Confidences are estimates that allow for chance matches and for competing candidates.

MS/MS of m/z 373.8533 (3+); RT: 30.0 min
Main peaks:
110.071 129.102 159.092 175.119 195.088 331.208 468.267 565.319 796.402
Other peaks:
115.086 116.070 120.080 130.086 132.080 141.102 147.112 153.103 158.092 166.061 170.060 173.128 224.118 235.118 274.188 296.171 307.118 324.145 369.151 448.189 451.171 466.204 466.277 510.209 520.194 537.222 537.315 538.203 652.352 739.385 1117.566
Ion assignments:
m/z 175.119: y1 +R
m/z 274.188: y2 +V
m/z 331.208: y3 +G
m/z 468.267: y4 +H
m/z 565.319: y5 +P
m/z 652.352: y6 +S
m/z 739.385: y7 +S
m/z 796.402: y8 +G
m/z 324.145: b2 +WH
m/z 158.092: y1-NH3
m/z 537.222: b5-H2O
m/z 195.088: internal-HG
m/z 235.118: internal-PH
m/z 369.151: internal-HGSS
m/z 110.071: imm H
m/z 159.092: imm W
Peptide: WHGSSPHGVR
Estimated confidence: high
Not ruled out: -
Molecular formula: C49H70N18O13 | Monoisotopic mass: 1118.5370 Da | Error: +1.0 ppm | Backbone bonds with an ion: 8 of 9 | Organism: Homo sapiens | Neutral mass: 1118.538 Da | Residues whose order the peaks leave open: W1-H2

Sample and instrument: Organism: Homo sapiens. Experimental condition: clinical group: histologically normal; time: adult; material: rectum; extract: basic reversed-phase peptide fractionation; method: basic reversed-phase fractionation, LTQ Orbitrap Elite; fraction: 21. Spectra were acquired by HCD fragmentation.